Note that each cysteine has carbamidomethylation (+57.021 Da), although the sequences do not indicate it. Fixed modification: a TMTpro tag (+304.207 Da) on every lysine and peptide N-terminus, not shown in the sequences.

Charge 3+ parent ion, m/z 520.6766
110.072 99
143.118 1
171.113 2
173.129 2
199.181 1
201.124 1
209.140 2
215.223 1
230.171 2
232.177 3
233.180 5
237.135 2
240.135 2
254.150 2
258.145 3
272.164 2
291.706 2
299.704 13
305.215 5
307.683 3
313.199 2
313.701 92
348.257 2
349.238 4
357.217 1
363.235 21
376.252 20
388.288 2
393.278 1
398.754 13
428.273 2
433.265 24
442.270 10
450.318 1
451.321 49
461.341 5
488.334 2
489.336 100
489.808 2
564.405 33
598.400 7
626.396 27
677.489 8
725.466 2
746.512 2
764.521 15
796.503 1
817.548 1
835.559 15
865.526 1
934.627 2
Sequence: ALHVASLIK, 99%
Modifications: only the fixed ones
Backbone bonds with an ion: 8 of 8
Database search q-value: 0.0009
Protein match: Aldehyde dehydrogenase 1A1 (ALDH1A1, P00352)
Position in protein: 202-210
Specificity: one end was not made by the enzyme
Residues the ladder does not order: none
Peak annotations: imm H = 110.07 | internal-VA-CO = 143.12 | internal-VA = 171.11 | internal-SL-CO = 173.13 | internal-SL = 201.12 | internal-HV-CO = 209.14 | internal-HV = 237.14 | internal-VAS-H2O = 240.14 | internal-VAS = 258.15 | cleaved tag = 305.22 | b3^2 = 313.70 | a1 = 348.26 | b4^2 = 363.24 | b1 = 376.25 | b5^2 = 398.75 | b6-H2O^2 = 433.27 | b6^2 = 442.27 | y1 = 451.32 | a2 = 461.34 | b2 = 489.34 | b7-H2O^2 = 489.81 | y2 = 564.41 | a3 = 598.40 | b3 = 626.40 | y3 = 677.49 | b4 = 725.47 | y4-H2O = 746.51 | y4 = 764.52 | b5 = 796.50 | y5-H2O = 817.55 | y5 = 835.56 | b6-H2O = 865.53 | y6 = 934.63

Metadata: The sample under study is from Homo sapiens. Experimental condition: material: cells; health: childhood B cell precursor acute lymphoblastic leukemia; extract: soluble protein after heat treatment; fraction: 57. Digestion was done with trypsin. The measurements used Q Exactive HF as the mass spectrometer and HCD for fragmentation.